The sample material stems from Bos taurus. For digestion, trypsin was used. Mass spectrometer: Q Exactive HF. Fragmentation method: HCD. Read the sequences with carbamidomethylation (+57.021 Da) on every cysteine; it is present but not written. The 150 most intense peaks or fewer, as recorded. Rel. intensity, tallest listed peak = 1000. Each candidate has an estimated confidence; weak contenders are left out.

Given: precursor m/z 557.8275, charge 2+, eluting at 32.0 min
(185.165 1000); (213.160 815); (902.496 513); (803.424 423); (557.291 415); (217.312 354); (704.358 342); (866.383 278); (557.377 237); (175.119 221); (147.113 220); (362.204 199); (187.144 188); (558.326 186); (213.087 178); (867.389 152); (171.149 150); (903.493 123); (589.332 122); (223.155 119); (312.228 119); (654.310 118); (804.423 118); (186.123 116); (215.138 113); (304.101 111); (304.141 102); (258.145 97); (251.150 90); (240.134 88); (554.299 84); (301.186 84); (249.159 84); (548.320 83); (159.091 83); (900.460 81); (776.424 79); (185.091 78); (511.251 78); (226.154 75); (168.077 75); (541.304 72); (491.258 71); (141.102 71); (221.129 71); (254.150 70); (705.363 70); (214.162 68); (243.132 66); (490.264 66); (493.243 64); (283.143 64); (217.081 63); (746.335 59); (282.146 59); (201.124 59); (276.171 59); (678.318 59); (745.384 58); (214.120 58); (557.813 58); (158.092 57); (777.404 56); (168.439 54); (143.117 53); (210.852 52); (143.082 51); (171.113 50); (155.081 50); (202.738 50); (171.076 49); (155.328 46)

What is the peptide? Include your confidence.
VLVVDVQSQK
Confidence: almost certain, 99%
Not ruled out: none

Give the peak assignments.
ion	m/z
y1	147.113
a2	185.165
b2	213.160
b2 isotope	214.162
y2-NH3	258.145
b3	312.228
y3	362.204
y4	490.264
y5	589.332
y6	704.358
y6 isotope	705.363
y7	803.424
y7 isotope	804.423
y8	902.496
y8 isotope	903.493

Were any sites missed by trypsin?
Zero.